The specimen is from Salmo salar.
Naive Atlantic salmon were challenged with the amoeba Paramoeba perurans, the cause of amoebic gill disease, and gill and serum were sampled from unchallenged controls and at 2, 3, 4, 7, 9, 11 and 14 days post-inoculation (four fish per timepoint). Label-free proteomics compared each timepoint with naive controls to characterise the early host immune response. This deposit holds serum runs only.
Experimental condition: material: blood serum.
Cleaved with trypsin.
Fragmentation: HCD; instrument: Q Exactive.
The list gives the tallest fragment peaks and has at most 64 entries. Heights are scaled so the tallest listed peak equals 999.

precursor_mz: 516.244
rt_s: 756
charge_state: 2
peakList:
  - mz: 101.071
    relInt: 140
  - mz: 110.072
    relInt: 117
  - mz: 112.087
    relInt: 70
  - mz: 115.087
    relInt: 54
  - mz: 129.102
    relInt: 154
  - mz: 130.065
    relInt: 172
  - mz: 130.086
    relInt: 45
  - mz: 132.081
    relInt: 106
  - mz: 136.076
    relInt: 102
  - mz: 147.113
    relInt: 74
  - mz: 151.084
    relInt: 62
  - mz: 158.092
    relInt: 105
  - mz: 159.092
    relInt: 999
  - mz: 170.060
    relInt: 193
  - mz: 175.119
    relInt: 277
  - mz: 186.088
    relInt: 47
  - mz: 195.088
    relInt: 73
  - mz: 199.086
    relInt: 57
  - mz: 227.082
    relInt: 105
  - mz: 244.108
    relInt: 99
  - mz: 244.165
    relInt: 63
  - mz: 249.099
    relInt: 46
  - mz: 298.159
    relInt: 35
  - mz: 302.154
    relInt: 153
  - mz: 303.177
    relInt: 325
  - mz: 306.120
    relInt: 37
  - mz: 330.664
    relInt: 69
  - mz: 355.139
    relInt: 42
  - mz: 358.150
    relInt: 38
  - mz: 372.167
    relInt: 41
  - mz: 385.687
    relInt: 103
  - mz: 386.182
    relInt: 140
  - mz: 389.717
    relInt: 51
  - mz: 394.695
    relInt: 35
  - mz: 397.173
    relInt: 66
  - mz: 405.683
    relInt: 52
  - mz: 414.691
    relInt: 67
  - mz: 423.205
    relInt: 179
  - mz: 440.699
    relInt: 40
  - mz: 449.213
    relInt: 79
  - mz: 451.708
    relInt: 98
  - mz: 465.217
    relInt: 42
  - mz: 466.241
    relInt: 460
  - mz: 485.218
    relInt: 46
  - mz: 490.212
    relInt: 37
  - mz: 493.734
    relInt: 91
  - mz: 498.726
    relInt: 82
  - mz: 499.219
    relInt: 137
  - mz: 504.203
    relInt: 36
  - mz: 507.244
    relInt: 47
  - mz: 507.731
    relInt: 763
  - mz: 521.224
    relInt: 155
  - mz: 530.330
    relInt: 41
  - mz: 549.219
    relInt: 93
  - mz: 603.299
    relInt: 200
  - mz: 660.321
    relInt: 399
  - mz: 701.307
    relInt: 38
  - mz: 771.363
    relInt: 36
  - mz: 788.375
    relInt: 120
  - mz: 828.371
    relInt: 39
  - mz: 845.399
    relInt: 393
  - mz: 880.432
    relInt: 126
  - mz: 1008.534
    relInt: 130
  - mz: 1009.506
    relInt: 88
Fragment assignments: 175.119 (y1) | 303.177 (y3) | 466.241 (y4) | 603.299 (y5) | 302.154 (y5++) | 660.321 (y6) | 330.664 (y6++) | 788.375 (y7) | 394.695 (y7++) | 845.399 (y8) | 423.205 (y8++) | 244.108 (b2) | 372.167 (b3) | 158.092 (y1-NH3) | 449.213 (y4-NH3) | 386.182 (y7-NH3++) | 828.371 (y8-NH3) | 414.691 (y8-NH3++) | 355.139 (b3-NH3) | 549.219 (b5-NH3) | 507.244 (precursor-H2O++) | 507.731 (precursor-NH3++) | 186.088 (int GQ) | 195.088 (int GH) | 358.150 (int GHY) | 101.071 (Imm-Q) | 110.072 (Imm-H) | 112.087 (Imm-R-NH3) | 136.076 (Imm-Y) | 159.092 (Imm-W)
Match: WGQGHYGAR, confident, 99%
Modifications: none
Formula: C46H62N16O12
Calculated mass: 1030.4733 Da
Matched intensity: 68%